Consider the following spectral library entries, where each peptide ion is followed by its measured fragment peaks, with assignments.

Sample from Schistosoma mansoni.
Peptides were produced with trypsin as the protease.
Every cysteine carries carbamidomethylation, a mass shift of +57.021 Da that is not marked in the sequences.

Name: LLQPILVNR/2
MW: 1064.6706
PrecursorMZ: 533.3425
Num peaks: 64
74.060 39
84.044 247 Q-NH3 immonium
84.081 171
86.097 999 L/I immonium
87.055 26 N immonium
98.060 41
101.071 373 Q immonium
102.055 43
104.053 144
110.071 240
112.087 39 R-NH3 immonium
120.081 618
129.102 206
130.086 79
136.075 134
147.112 131
149.023 188
157.133 29
171.112 26
173.128 30
175.119 256 y1
181.097 29
183.149 107
185.164 30
188.074 92
190.053 56
191.118 223
199.180 278 a2
201.123 40
211.143 87
219.113 58
225.042 41
227.175 104 b2
229.127 31
233.095 158
239.094 79
242.149 38
261.090 151
272.134 48 y2-NH3
276.133 75
285.227 29
289.161 50 y2
294.181 109
315.177 50
324.228 68 int. PIL
333.103 28
373.208 46
388.230 72 y3
415.208 50
446.271 155
498.269 48
501.314 118 y4
561.299 92
569.308 140
614.397 89 y5
694.435 34
708.365 151
711.452 652 y6
807.436 129
821.498 255
822.487 45 y7-NH3
839.511 64 y7
936.479 31
1065.498 31
ID confidence: secure, 99%